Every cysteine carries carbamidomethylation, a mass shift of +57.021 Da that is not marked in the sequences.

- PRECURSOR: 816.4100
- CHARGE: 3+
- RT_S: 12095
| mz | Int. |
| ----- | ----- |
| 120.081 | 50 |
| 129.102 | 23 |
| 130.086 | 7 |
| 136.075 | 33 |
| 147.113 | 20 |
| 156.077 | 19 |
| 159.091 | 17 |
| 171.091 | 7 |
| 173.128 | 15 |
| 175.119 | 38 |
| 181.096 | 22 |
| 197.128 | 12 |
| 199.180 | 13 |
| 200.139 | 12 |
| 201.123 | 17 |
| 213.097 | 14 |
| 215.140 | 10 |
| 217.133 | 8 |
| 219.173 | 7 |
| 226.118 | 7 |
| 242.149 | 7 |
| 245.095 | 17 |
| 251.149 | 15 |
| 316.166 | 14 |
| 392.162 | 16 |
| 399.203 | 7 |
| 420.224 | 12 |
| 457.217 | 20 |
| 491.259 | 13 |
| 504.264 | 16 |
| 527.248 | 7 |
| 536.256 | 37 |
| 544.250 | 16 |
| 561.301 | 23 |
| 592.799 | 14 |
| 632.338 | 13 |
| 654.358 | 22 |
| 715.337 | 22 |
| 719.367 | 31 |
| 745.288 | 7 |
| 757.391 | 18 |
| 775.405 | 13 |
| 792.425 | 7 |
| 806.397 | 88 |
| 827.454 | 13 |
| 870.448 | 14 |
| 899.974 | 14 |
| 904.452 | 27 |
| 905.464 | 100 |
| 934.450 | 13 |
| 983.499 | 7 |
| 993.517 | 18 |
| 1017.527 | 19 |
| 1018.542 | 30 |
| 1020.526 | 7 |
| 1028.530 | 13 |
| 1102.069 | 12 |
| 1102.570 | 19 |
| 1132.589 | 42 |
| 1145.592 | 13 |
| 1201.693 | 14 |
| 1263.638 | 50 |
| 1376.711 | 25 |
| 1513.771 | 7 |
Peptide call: M(ox)PFAWTAIHLMNIVSSAGSLER (confidence 0.99)
Mods: oxidation on M1 | Molecular formula: C109H171N29O31S2 | Calculated mass: 2446.2137 Da | Error: -2.3 ppm | Intensity explained: 65% | From protein: Dedicator of cytokinesis protein 7 (DOCK7, Q96N67) | Measured neutral mass: 2446.208 Da | Order not shown by the fragments: M1-P2, A4-W5, T6-I8, G18-E21
Explained peaks:
m/z 120.081: imm F
m/z 159.091: imm W
m/z 173.128: internal-SL-CO
m/z 175.119: y(1)
m/z 181.096: b(2)-CH4SO
m/z 201.123: internal-SL
m/z 245.095: b(2)
m/z 251.149: internal-IH
m/z 316.166: internal-PFA
m/z 392.162: b(3)
m/z 399.203: b(4)-CH4SO
m/z 527.248: b(9)-H2O²⁺
m/z 536.256: b(9)²⁺
m/z 561.301: y(5)
m/z 592.799: b(10)²⁺
m/z 632.338: y(6)
m/z 715.337: b(12)²⁺
m/z 719.367: y(7)
m/z 757.391: y(14)²⁺
m/z 806.397: y(8)
m/z 870.448: b(8)-CH4SO
m/z 899.974: y(17)²⁺
m/z 905.464: y(9)
m/z 934.450: b(8)
m/z 1018.542: y(10)
m/z 1028.530: y(19)²⁺
m/z 1102.069: y(20)²⁺
m/z 1102.570: y(20)²⁺ isotope
m/z 1132.589: y(11)
m/z 1263.638: y(12)
m/z 1376.711: y(13)
m/z 1513.771: y(14)

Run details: Organism: Homo sapiens. Sample conditions: run type: fraction series; strain: HEK293; material: cells; dose: 250 µg peptide; fraction: 06. Proteins were digested with trypsin. For these spectra the fragmentation method was HCD.